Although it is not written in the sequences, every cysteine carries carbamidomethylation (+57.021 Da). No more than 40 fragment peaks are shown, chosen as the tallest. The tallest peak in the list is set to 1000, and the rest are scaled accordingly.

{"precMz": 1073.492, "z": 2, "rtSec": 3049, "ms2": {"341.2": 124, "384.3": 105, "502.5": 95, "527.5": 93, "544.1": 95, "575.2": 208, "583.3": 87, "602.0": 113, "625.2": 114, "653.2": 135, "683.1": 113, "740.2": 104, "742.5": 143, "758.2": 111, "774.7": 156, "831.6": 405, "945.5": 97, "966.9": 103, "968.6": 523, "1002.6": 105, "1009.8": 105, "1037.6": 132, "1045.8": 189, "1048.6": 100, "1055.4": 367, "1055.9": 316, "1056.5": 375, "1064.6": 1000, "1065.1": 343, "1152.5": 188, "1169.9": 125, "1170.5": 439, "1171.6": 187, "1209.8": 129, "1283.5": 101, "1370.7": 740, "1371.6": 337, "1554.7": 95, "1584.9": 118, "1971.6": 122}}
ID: EQSGCTISISDHQQTGIER
Probability correct: 0.99
Modifications: only the fixed ones; Formula: C85H140N28O35S; Share of listed intensity explained: 56%; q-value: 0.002; From protein: K Homology domain-containing protein (AB1Y20_014588, A0AB34IB10); Organism: Prymnesium parvum; Precursor neutral mass: 2144.969 Da; Residues the ladder does not order: E1-C5, S10-D11, T15-R19
Peak assignments: 1064.6 precursor-H2O 2+; 1370.7 y12; 968.6 y8; 1170.5 y10; 831.6 y7; 1371.6 y12 isotope; 575.2 y5; 1152.5 y10-H2O; 1171.6 y10 isotope; 742.5 y13 2+; 1584.9 y14; 758.2 b7-H2O; 384.3 b4-H2O; 1283.5 y11; 1554.7 b14-NH3; 544.1 b5-H2O

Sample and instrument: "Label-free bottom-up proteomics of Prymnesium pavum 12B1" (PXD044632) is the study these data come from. Sample: Prymnesium parvum. The sample: strain: 12B1; material: lyophilized cell pellet; extract: tryptic peptides (urea/SDS lysate). Proteolytic enzyme: trypsin. The instrument was Orbitrap Fusion, and the fragmentation method was CID. Low-resolution MS/MS; allow 0.5 m/z on fragment masses.